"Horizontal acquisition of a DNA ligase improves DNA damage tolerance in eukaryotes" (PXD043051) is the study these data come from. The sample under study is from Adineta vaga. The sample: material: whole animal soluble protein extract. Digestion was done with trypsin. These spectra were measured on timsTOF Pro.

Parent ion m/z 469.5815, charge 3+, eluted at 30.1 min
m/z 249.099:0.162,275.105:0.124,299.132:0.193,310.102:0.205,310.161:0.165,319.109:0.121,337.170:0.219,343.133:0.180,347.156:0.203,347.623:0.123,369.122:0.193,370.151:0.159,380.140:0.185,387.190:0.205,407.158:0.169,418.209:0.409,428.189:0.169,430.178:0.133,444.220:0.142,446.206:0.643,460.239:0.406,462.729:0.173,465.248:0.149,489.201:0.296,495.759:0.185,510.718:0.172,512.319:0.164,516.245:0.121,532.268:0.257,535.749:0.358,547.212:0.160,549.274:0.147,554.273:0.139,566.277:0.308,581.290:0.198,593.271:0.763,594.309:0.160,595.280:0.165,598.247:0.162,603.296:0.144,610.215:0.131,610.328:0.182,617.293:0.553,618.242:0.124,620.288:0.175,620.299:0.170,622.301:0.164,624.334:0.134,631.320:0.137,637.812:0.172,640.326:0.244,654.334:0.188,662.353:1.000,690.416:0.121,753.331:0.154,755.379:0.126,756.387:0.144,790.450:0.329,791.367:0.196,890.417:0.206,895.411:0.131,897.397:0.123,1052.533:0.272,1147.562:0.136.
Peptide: KPEDFKIEC(+57.02)LK
Reliability: 85%
PTMs: carbamidomethylation on C9
Molecular formula: C63H103N15O19S
Explained intensity: 19%
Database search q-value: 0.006
Measured neutral mass: 1405.723 Da
Residues whose order the peaks leave open: K1-E3, D4-F5, E8-C9, L10-K11
Interpreted peaks: 549.274 y4, 662.353 y5 +I, 790.450 y6 +K, 1052.533 y8 +DF, 617.293 b5, 1147.562 b9, 631.320 y10-NH3++, 622.301 b10-NH3++